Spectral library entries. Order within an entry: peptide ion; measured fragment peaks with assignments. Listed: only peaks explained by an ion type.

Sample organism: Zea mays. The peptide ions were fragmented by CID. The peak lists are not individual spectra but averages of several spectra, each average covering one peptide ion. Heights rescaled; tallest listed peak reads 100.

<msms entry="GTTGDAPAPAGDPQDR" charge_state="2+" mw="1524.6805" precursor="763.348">
<ions>
<ion mz="428.194" intensity="17" label="y8²⁺"/>
<ion mz="485.191" intensity="43" label="b6-H2O"/>
<ion mz="503.201" intensity="48" label="b6"/>
<ion mz="504.197" intensity="17" label="b6 isotope"/>
<ion mz="512.240" intensity="9" label="y10²⁺"/>
<ion mz="515.245" intensity="73" label="y4"/>
<ion mz="547.762" intensity="15" label="y11²⁺"/>
<ion mz="548.257" intensity="17" label="y11²⁺ isotope"/>
<ion mz="600.251" intensity="17" label="b7"/>
<ion mz="633.776" intensity="14" label="y13²⁺"/>
<ion mz="643.287" intensity="7" label="a8"/>
<ion mz="671.290" intensity="97" label="b8"/>
<ion mz="684.301" intensity="14" label="y14²⁺"/>
<ion mz="687.305" intensity="17" label="y6"/>
<ion mz="754.327" intensity="10" label="parent-H2O²⁺"/>
<ion mz="758.340" intensity="18" label="y7"/>
<ion mz="768.342" intensity="10" label="b9"/>
<ion mz="839.376" intensity="9" label="b10"/>
<ion mz="855.380" intensity="92" label="y8"/>
<ion mz="896.397" intensity="11" label="b11"/>
<ion mz="993.406" intensity="12" label="b12-H2O"/>
<ion mz="1023.468" intensity="100" label="y10"/>
<ion mz="1094.507" intensity="12" label="y11"/>
</ions>
</msms>
Assignment confidence: 0.99